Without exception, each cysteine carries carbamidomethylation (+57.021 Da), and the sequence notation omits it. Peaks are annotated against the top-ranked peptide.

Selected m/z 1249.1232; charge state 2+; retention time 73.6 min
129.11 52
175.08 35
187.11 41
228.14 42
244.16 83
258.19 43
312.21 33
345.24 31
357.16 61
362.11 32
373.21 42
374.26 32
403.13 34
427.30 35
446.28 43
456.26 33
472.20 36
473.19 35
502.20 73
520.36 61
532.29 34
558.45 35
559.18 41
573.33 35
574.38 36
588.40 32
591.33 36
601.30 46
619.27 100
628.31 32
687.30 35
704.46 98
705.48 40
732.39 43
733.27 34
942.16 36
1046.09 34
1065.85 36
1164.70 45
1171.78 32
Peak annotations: b2 129.11, y2 244.16, b3 258.19, y3 357.16, b5-H2O 502.20, b5 520.36, a6 591.33, b6-H2O 601.30, b6 619.27, y6 704.46, y6 isotope 705.48, b7 732.39
Top candidate: AGEFDVIVAGGQESM(ox)SQAPHLLPK
ID confidence: high
Modified residues: oxidation on M15
Calculated mass: 2496.2319 Da
Mass error: -0.0 ppm
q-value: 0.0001
From protein: Probable acetyl-CoA acetyltransferase (MSMEG_4920, A0R1Y7)
Residues: 100-123
Precursor neutral mass: 2496.232 Da

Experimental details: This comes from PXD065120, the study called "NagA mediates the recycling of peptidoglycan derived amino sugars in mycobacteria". This one is from Mycolicibacterium smegmatis. The sample: material: whole cells; medium: Middlebrook 7H9; time: mid-exponential phase (OD600 0.8); genotype: wild type. Proteins were cut into peptides with trypsin. The instrument used was Orbitrap Fusion. Fragment masses are of low resolution, good to about 0.5 m/z.